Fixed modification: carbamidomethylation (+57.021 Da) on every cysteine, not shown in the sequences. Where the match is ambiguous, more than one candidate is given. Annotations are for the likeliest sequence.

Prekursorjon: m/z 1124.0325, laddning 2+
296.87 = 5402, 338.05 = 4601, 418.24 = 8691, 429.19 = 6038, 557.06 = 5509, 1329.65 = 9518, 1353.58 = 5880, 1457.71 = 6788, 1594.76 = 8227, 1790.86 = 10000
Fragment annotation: 418.24 is y4; 1329.65 is y12; 1457.71 is y13 +Q; 1594.76 is y14 +H; 1790.86 is y16 +PV; 429.19 is int. HQY
First choice: MTSHPVHQYYLTGAQDGSVR - 0.90
PTMs: none
Molecular formula: C97H147N29O31S
Calculated monoisotopic mass: 2246.0539 Da
Precursor mass error: -1.5 ppm
Explained intensity: 70%
Cleavages seen: 5 of 19
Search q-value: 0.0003
Taxon: Homo sapiens
Residues the ladder does not order: M1-H4, P5-V6, Y9-D16, G17-R20

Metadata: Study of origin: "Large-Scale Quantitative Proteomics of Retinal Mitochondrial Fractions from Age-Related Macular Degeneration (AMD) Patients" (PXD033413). This sample is of Homo sapiens origin. Recorded for this sample: material: retinal pigment epithelium, organelle-enriched fraction; clinical group: early AMD (Minnesota Grading System stage 2). Enzymatic digestion was performed using trypsin. The experiment used Orbitrap Fusion Lumos as its mass spectrometer.